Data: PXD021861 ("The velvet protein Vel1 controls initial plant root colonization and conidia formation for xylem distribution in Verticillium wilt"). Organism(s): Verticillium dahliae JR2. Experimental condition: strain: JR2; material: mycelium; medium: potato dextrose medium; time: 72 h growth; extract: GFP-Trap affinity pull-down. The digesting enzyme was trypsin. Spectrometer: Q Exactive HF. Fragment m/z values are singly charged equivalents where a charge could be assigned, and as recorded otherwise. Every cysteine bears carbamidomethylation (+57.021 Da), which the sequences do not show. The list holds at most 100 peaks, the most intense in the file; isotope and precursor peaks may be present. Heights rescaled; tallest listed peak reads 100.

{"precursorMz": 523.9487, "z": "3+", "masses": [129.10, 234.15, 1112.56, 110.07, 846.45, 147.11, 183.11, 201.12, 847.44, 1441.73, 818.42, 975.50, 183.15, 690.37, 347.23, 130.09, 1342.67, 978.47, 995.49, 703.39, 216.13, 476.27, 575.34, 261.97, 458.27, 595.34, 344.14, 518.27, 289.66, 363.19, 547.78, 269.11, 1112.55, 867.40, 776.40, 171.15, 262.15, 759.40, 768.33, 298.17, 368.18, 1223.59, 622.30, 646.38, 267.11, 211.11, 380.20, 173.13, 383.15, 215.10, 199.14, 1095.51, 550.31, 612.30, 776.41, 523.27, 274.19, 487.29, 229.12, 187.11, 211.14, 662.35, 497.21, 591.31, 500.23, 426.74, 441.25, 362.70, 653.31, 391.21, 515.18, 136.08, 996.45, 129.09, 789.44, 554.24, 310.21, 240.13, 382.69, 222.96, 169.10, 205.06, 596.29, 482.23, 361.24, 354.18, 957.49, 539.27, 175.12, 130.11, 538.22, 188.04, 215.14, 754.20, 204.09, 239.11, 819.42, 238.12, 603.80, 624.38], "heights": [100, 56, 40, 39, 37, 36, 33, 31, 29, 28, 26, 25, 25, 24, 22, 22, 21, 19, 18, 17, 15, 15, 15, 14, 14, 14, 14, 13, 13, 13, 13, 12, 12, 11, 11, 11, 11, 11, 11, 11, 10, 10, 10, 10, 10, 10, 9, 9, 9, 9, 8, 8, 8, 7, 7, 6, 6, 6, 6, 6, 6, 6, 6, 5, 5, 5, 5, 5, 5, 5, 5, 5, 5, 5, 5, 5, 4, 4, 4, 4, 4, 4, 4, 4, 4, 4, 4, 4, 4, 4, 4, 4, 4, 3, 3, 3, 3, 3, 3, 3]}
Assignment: KVVMHEGVDVEISK
Posterior probability: 99%
Close rivals: none in contention
Modified residues: none
Elemental formula: C68H116N18O22S
Mass error: +0.7 ppm
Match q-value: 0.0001
Species: Verticillium dahliae
Precursor neutral mass: 1568.824 Da
Stretches of unproven order: none
Fragment assignments:
147.11,y1+
234.15,y2+
347.23,y3+
476.27,y4+
575.34,y5+
690.37,y6+
789.44,y7+
846.45,y8+
975.50,y9+
1112.56,y10+
622.30,y11++
1342.67,y12+
1441.73,y13+
458.27,b4+
595.34,b5+
298.17,b5++
362.70,b6++
391.21,b7++
995.49,b9+
547.78,b10++
1223.59,b11+
612.30,b11++
129.10,y1-H2O+
130.09,y1-NH3+
216.13,y2-H2O+
957.49,y9-H2O+
1095.51,y10-NH3+
211.14,b2-NH3+
310.21,b3-NH3+
441.25,b4-NH3+
289.66,b5-NH3++
354.18,b6-NH3++
382.69,b7-NH3++
978.47,b9-NH3+
539.27,b10-NH3++
603.80,b11-NH3++
518.27,prec-NH3+++
171.15,VV-CO internal
173.13,IS-CO internal
183.11,IS-H2O internal
187.11,VD-CO internal
199.14,VV internal
201.12,IS internal
211.11,VE-H2O internal
215.10,VD internal
229.12,VE internal
239.11,HE-CO internal
267.11,HE internal
269.11,MH internal
344.14,DVE internal
368.18,VMH internal
497.21,VMHE internal
110.07,immonium H
130.11,y1-H2O+ 13C